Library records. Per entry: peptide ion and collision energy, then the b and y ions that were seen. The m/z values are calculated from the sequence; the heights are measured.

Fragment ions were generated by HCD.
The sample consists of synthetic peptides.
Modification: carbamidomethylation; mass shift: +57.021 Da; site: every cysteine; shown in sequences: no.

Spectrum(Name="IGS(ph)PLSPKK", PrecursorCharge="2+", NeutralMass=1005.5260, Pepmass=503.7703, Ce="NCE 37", mz_array=[147.113, 171.113, 230.150, 275.208, 335.218, 338.111, 372.261, 459.293, 572.377, 669.429, 836.428, 893.449], intensity_array=[70, 25, 10, 23, 39, 27, 100, 98, 33, 81, 3, 12], ion=["y1", "b2", "y4++", "y2", "y6++", "b3", "y3", "y4", "y5", "y6", "y7", "y8"])

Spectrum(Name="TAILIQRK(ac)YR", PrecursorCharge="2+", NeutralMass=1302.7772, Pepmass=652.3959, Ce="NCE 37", mz_array=[173.092, 175.119, 286.176, 338.182, 396.727, 399.260, 453.269, 508.288, 509.811, 512.344, 566.353, 601.872, 664.389, 792.448, 796.504, 905.532, 966.609, 1018.616, 1129.673, 1131.700], intensity_array=[86, 55, 100, 13, 5, 29, 10, 25, 14, 6, 18, 18, 3, 9, 10, 9, 10, 8, 17, 2], ion=["b2", "y1", "b3", "y2", "y5++", "b4", "y6++", "y3", "y7++", "b5", "y8++", "y9++", "y4", "y5", "b7", "y6", "b8", "y7", "b9", "y8"])

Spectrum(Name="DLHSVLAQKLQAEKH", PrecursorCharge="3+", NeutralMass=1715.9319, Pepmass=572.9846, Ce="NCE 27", mz_array=[156.077, 284.172, 366.177, 453.209, 491.277, 526.796, 552.278, 553.322, 583.338, 612.310, 632.872, 665.362, 676.388, 717.391, 725.394, 736.399, 744.918, 781.438, 864.457], intensity_array=[100, 7, 36, 7, 14, 7, 14, 7, 21, 14, 14, 14, 64, 14, 14, 14, 21, 36, 7], ion=["y1", "y2", "b3", "b4", "y8++", "y9++", "b5", "b10++", "y10++", "y5", "y11++", "b6", "y12++", "b13++", "y6", "b7", "y13++", "b14++", "b8"])

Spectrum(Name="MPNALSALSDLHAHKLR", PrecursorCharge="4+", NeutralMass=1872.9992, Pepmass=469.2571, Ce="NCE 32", mz_array=[175.119, 229.101, 277.182, 288.203, 292.184, 312.701, 343.143, 359.537, 381.230, 397.232, 414.181, 416.298, 437.772, 495.286, 527.265, 538.802, 553.357, 581.660, 595.344, 614.297, 624.394, 630.862, 674.378, 685.334, 730.920, 761.453, 766.439, 823.460, 874.537, 989.564, 1076.596], intensity_array=[16, 2, 1, 9, 2, 2, 9, 7, 29, 7, 29, 7, 34, 19, 8, 100, 14, 2, 30, 5, 19, 11, 15, 6, 1, 7, 1, 1, 1, 1, 2], ion=["y1", "b2", "y4++", "y2", "y7+++", "y5++", "b3", "y9+++", "y6++", "y10+++", "b4", "y3", "y7++", "y8++", "b5", "y9++", "y4", "y16+++", "y10++", "b6", "y5", "y11++", "y12++", "b7", "y13++", "y6", "y14++", "y15++", "y7", "y8", "y9"])